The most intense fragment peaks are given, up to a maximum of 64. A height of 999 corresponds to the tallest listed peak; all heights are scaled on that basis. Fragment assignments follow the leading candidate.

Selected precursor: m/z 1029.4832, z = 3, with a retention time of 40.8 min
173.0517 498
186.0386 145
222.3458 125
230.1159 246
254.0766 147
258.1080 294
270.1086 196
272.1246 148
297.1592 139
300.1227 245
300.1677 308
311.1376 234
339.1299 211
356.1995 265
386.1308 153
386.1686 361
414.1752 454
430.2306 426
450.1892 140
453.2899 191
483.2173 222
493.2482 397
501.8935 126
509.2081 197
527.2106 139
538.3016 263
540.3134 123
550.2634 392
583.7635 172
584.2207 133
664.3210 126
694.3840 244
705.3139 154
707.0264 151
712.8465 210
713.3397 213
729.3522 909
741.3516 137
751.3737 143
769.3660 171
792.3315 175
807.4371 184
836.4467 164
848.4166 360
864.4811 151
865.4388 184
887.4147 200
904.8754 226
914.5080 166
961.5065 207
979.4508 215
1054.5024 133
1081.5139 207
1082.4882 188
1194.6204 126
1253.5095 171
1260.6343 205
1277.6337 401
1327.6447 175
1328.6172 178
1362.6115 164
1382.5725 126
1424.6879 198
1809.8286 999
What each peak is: 1809.8286 -> y_19, 729.3522 -> y_7, 430.2306 -> y_4, 1277.6337 -> b_14, 550.2634 -> PP[Oxidation]GPQG internal, 386.1686 -> P[Oxidation]GTGG internal, 300.1677 -> NGK internal, 300.1227 -> P[Oxidation]GE internal, 979.4508 -> b_11, 712.8465 -> y_14++, 1424.6879 -> y_14, 509.2081 -> b_6-H2O, 1328.6172 -> y_28-NH3++, 1327.6447 -> y_13, 792.3315 -> b_9-NH3, 272.1246 -> P[Oxidation]GT internal, 527.2106 -> b_6, 741.3516 -> y_15++, 584.2207 -> b_7, 1054.5024 -> y_22++, 664.3210 -> y_13++
Shortlist: {"GDSGPP[Oxidation]GPQGLQGIP[Oxidation]GTGGPP[Oxidation]GENGKP[Oxidation]GEP[Oxidation]GP[Oxidation]K": "speculative, 35%"}
Neutral mass: 3085.428 Da

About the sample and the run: Species: Mus musculus. The study characterizes the matrisome of mouse liver and kidney extracellular matrix scaffolds produced by a perfusion-based whole organ decellularization protocol. Decellularized liver scaffolds (ten, with technical replicates for five) and decellularized kidney pairs (three) were analysed by label-free shotgun proteomics to compare tissue-specific matrisome composition. Decellularized scaffolds extracted with 4% CHAPS tris buffer plus protease inhibitors, urea, FASP on-filter trypsin digestion, ZipTip C18 desalting; nanoLC (2–44% acetonitrile, 90 min) on Impact II ESI-QTOF; label-free quantification. Protein digestion was performed with trypsin. For these measurements the instrument was impact II.